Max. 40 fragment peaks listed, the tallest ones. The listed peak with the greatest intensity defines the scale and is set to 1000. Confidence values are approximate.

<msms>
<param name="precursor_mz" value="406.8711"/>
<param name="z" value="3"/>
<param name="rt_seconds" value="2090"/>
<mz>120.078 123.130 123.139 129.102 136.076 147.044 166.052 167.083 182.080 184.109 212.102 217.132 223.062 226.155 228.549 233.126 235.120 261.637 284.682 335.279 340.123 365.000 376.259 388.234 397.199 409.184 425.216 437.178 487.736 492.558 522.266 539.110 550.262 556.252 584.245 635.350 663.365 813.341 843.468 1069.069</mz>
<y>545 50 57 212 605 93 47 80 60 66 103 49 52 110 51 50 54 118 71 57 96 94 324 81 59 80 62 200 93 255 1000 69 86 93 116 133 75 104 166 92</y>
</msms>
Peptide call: FPSDHIPSRY
P(correct): 99%
PTMs: none; Monoisotopic mass: 1217.5829 Da; Error: +7.0 ppm; Explained intensity: 47%; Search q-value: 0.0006; Species: Homo sapiens; Order not fixed by the main ion series: F1-P2, S3-H5, S8-R9
Annotated peaks: [(182.080, "y1 +Y"), (425.216, "y3 +SR"), (522.266, "y4 +P"), (261.637, "y4++"), (635.350, "y5 +I"), (487.736, "y8++ +SDH"), (584.245, "b5"), (217.132, "a2"), (556.252, "a5"), (340.123, "SDH internal"), (437.178, "PSDH internal"), (550.262, "PSDHI internal"), (136.076, "imm(Y)")]

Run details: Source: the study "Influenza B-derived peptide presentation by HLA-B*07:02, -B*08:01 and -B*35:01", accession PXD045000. Organism(s): Homo sapiens. Sample details: strain: C1R.B*35:01; material: B-lymphoblastoid cells; genotype: transfected with HLA-B*35:01; treatment: uninfected; extract: HLA class I peptides immunopurified with W6/32 antibody; fraction: pool 5. Protease: none. MS instrument: Q Exactive.